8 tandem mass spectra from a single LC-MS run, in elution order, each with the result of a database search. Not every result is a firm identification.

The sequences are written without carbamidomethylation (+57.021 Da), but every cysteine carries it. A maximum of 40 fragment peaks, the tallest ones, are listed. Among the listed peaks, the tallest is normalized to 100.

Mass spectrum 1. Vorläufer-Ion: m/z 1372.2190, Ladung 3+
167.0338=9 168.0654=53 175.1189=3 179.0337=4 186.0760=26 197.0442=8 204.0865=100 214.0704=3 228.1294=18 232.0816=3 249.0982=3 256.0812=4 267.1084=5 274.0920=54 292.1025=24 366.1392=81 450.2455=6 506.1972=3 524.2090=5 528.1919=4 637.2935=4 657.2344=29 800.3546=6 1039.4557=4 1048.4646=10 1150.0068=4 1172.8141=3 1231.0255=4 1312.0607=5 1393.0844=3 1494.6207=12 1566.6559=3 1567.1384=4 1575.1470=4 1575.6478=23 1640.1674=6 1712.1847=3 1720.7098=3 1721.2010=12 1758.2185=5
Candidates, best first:
1. EHEGAIYPDNTTDFQR plus an N-glycan near 2222 Da; its composition is open [90%]
Assigned peaks: y1 at 175.12; y3 at 450.25; b2 at 267.11; b5 at 524.21; b6 at 637.29; b7 at 800.35; b2-H2O at 249.10; b5-H2O at 506.20; ox HexNAc-2H2O at 168.07; ox HexNAc-H2O at 186.08; ox HexNAc at 204.09; ox NeuAc-H2O at 274.09; ox NeuAc at 292.10; ox HexHexNAc at 366.14; ox Hex2HexNAc at 528.19; ox HexHexNAcNeuAc at 657.23; Y1²⁺ at 1048.46; Y2²⁺ at 1150.01; Y3²⁺ at 1231.03; Y4²⁺ at 1312.06; Y5²⁺ at 1393.08

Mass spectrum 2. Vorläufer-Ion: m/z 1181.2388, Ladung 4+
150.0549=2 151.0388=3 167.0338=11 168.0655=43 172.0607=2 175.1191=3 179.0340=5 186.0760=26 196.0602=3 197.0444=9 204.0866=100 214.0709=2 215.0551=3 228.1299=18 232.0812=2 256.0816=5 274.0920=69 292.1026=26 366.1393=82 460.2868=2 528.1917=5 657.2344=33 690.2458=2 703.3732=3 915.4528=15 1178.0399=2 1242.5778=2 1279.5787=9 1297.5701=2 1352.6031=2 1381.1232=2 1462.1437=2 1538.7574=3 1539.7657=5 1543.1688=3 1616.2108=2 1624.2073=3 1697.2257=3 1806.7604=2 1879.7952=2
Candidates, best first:
1. GLTFQQNASSM(ox)CVPDQDTAIR, glycosylated (about 2367 Da of glycan, composition uncertain) [90%]
Assigned peaks: y1 at 175.12; y4 at 460.29; y6 at 703.37; y8 at 915.45; ox HexNAc-2H2O at 168.07; ox HexNAc-H2O at 186.08; ox HexNAc at 204.09; ox NeuAc-H2O at 274.09; ox NeuAc at 292.10; ox HexHexNAc at 366.14; ox Hex2HexNAc at 528.19; ox HexHexNAcNeuAc at 657.23; Y0²⁺ at 1178.04; Y1²⁺ at 1279.58; Y2²⁺ at 1381.12; Y3²⁺ at 1462.14; Y4²⁺ at 1543.17; Y5²⁺ at 1624.21

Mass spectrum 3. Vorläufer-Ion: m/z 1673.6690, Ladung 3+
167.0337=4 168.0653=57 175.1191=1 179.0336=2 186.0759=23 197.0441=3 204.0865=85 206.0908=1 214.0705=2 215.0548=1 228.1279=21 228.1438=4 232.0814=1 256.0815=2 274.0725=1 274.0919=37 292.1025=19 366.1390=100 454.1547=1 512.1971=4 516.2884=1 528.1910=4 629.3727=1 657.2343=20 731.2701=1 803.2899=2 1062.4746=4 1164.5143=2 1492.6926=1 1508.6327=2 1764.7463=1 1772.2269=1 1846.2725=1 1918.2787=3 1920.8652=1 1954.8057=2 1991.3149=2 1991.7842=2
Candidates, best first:
1. QNQCFYNSSYLNVQR, glycosylated (about 3098 Da of glycan, composition uncertain) [90%]
Assigned peaks: y1 at 175.12; y4 at 516.29; y5 at 629.37; ox HexNAc-2H2O at 168.07; ox HexNAc-H2O at 186.08; ox HexNAc at 204.09; ox NeuAc-H2O at 274.09; ox NeuAc at 292.10; ox HexHexNAc at 366.14; ox HexHexNAcFuc at 512.20; ox Hex2HexNAc at 528.19; ox HexHexNAcNeuAc at 657.23; Y1²⁺ at 1062.47; Y0 at 1920.87

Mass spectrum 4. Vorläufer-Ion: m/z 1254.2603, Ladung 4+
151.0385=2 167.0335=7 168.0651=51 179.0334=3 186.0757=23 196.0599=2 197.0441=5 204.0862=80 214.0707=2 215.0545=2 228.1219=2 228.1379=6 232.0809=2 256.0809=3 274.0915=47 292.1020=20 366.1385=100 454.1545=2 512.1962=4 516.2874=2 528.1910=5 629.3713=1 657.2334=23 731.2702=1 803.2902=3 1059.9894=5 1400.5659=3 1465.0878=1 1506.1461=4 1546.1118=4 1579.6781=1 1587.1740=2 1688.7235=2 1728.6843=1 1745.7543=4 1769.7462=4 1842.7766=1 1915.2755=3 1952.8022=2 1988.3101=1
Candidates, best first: unidentified

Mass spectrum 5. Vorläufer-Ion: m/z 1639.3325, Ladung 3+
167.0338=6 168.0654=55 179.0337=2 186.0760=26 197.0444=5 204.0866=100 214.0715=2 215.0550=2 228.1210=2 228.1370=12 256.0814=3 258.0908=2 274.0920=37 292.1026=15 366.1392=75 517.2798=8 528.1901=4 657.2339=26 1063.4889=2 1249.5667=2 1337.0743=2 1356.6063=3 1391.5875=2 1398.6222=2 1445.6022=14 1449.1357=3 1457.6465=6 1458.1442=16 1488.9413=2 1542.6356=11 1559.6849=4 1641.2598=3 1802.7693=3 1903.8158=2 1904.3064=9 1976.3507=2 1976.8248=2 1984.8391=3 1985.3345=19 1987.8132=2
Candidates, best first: no confident match

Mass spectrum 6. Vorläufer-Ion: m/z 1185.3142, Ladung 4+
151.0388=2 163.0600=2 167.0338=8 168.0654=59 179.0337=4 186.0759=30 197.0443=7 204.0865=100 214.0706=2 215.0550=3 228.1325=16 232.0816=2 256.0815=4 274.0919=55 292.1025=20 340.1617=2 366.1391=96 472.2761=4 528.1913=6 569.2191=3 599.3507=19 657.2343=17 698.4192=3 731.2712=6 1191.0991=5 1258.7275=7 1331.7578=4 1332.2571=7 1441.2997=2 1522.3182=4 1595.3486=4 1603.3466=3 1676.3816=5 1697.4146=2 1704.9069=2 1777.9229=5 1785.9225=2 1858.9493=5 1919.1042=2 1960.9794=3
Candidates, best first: not identified

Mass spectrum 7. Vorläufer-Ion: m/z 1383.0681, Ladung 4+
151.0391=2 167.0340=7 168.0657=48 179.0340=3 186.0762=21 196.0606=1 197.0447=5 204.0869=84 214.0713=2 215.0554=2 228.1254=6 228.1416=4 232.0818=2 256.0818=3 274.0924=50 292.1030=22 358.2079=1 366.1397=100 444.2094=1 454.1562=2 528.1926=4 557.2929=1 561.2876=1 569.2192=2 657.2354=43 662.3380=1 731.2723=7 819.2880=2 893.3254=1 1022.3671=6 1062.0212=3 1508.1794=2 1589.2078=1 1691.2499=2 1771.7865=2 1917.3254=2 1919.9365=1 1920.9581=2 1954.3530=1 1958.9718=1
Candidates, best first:
1. SVQEIQATFFYFTPNK carrying about 3609 Da of N-glycan of unsettled composition [90%]
Assigned peaks: y3 at 358.21; b4 at 444.21; b5 at 557.29; ox HexNAc-2H2O at 168.07; ox HexNAc-H2O at 186.08; ox HexNAc at 204.09; ox NeuAc-H2O at 274.09; ox NeuAc at 292.10; ox HexHexNAc at 366.14; ox Hex2HexNAc at 528.19; ox HexHexNAcNeuAc at 657.24; Y1²⁺ at 1062.02; Y0 at 1919.94

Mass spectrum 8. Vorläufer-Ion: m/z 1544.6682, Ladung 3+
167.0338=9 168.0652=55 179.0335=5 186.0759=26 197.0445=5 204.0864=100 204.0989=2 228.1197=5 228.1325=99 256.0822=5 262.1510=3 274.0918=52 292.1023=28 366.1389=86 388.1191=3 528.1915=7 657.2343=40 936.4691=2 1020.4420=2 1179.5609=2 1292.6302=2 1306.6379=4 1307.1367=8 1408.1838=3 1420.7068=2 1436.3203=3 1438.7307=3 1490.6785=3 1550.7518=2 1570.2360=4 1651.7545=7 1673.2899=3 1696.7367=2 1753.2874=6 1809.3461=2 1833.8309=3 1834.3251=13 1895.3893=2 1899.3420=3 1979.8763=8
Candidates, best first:
1. MLNTSSLLEQLNEQFNWVSR carrying about 2223 Da of N-glycan of unsettled composition [90%]
Assigned peaks: y2 at 262.15; y7 at 936.47; y9 at 1179.56; y10 at 1292.63; y11 at 1420.71; ox HexNAc-2H2O at 168.07; ox HexNAc-H2O at 186.08; ox HexNAc at 204.09; ox HexHexNAc at 366.14; ox Hex2HexNAc at 528.19; Y1²⁺ at 1306.64; Y2²⁺ at 1408.18; Y4²⁺ at 1570.24; internal LN at 228.13; Y1²⁺ M+1 at 1307.14

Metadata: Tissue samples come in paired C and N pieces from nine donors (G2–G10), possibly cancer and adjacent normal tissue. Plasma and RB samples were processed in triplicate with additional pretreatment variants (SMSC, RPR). The sample: material: serum. The protein sample was treated with trypsin for digestion. For these spectra the fragmentation method was HCD.